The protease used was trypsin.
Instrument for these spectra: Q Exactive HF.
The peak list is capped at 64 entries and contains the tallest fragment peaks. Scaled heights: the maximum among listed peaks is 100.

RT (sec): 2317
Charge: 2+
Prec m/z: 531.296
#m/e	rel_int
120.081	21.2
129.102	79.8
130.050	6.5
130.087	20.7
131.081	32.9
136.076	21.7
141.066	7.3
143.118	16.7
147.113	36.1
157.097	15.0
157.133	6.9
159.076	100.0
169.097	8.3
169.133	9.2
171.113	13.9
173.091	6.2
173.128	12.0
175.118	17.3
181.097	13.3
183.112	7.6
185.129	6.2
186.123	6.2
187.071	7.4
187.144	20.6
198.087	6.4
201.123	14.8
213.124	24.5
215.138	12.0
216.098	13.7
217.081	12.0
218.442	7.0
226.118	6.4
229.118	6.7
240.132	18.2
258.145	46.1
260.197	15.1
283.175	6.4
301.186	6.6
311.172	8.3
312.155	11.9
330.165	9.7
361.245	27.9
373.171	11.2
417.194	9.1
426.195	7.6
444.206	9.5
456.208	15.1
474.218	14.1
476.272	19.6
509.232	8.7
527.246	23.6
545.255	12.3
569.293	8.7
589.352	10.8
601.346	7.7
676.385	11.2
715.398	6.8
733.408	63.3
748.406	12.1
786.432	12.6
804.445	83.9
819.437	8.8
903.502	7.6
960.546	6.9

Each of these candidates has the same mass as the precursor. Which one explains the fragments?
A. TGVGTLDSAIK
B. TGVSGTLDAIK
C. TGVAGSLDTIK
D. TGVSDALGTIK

Choice C, TGVAGSLDTIK. b and y ions matched: 7 for A, 7 for B, 10 for C and 8 for D.

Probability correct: 0.99
What each peak is:
129.102,y1-H2O
130.087,y1-NH3
131.081,a2
141.066,b2-H2O
143.118,internal-VA-CO
147.113,y1
157.097,internal-GV
159.076,b2
171.113,internal-VA
173.128,internal-SL-CO
183.112,internal-SL-H2O
187.144,internal-TI-CO
198.087,internal-AGS-H2O
201.123,internal-SL
215.138,internal-TI
216.098,internal-AGS
217.081,internal-DT
229.118,internal-LD
240.132,b3-H2O
258.145,b3
260.197,y2
311.172,b4-H2O
312.155,internal-LDT-H2O
330.165,internal-LDT
361.245,y3
373.171,internal-GSLD
417.194,internal-SLDT
476.272,y4
589.352,y5
676.385,y6
715.398,y7-H2O
733.408,y7
786.432,y8-H2O
804.445,y8